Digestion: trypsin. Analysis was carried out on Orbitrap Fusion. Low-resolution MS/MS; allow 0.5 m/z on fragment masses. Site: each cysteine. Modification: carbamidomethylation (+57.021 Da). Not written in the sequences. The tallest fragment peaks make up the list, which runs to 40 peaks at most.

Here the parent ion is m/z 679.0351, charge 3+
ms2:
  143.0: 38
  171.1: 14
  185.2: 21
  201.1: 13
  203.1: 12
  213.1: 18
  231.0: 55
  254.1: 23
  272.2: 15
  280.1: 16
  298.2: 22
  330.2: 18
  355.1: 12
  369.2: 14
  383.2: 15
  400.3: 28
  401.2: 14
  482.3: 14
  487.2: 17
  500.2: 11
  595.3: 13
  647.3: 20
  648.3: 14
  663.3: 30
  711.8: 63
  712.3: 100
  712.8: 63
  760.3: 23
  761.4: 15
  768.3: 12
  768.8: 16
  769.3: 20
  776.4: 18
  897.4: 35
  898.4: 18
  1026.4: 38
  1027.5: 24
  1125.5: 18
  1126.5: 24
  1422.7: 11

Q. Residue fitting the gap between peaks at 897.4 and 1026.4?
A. For a gap of 129.0, the match is glutamate (E), with residue mass 129.0.

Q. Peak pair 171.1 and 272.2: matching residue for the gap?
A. The distance between the peaks is 101.1, which fits the residue mass of threonine (T), 101.0.

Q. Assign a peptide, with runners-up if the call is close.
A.
* GLTEVLPSLVEHLCSPGVK	secure

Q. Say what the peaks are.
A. y13(2+) 712.3, y9 1026.4, a2 143.0, y8 897.4, y12(2+) 663.3, y4 400.3, y9 M+1 1027.5, b3-H2O 254.1, y7 760.3, y6 647.3, y10 1125.5, y8 M+1 898.4, y5 487.2, y14(2+) 768.8, b3 272.2, b4-H2O or y4-NH3 383.2, b5-H2O 482.3, b2 171.1, b6-H2O 595.3, b4(2+) or y4(2+) 201.1, y13 1422.7, b5 500.2

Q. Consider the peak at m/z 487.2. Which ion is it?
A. That peak, m/z 487.2, is y5: the last 5 residues (SPGVK), charge 1+.